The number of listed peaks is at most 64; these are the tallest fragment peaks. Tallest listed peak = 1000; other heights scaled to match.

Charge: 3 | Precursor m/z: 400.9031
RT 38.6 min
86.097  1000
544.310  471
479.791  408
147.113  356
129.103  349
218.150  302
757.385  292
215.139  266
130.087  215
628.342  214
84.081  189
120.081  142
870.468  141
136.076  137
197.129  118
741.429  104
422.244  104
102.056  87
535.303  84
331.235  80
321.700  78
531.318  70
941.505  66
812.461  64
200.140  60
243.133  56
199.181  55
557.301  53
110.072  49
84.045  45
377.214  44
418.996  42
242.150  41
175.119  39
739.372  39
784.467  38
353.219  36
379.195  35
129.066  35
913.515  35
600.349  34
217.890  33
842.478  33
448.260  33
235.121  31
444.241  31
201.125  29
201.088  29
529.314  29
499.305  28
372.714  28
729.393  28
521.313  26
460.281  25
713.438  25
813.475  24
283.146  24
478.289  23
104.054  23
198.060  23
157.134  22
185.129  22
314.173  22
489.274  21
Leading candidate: LESRALAEIAK (confidence 99%)
PTMs: none
Elemental formula: C52H93N15O17
Theoretical neutral mass: 1199.6874 Da
Explained intensity: 68%
Backbone bonds with an ion: 8 of 10
Organism: Mus musculus
Observed mass: 1199.687 Da
Peak labels: imm E-H2O 84.045 | imm K-NH3 84.081 | imm L/I 86.097 | imm E 102.056 | y1-H2O 129.103 | y1-NH3 130.087 | y1 147.113 | int. AL-CO 157.134 | int. AL 185.129 | y2-H2O 200.140 | int. AE 201.088 | y2-NH3 201.125 | a2 215.139 | y2 218.150 | b4-NH3²⁺ 235.121 | b2 243.133 | int. LAE 314.173 | y3 331.235 | y4 460.281 | y9²⁺ 479.791 | a5 529.314 | y5 531.318 | y10-H2O²⁺ 535.303 | y10²⁺ 544.310 | b5 557.301 | b7 741.429 | a8 842.478 | b8 870.468

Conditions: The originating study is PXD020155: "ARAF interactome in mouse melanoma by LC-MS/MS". Sample organism: Mus musculus. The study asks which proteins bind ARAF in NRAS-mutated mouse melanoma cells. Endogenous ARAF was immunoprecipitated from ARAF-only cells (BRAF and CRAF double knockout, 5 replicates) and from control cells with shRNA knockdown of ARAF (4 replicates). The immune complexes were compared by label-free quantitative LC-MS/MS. Protein cleavage by trypsin. Fragmentation: HCD; instrument: Q Exactive HF-X.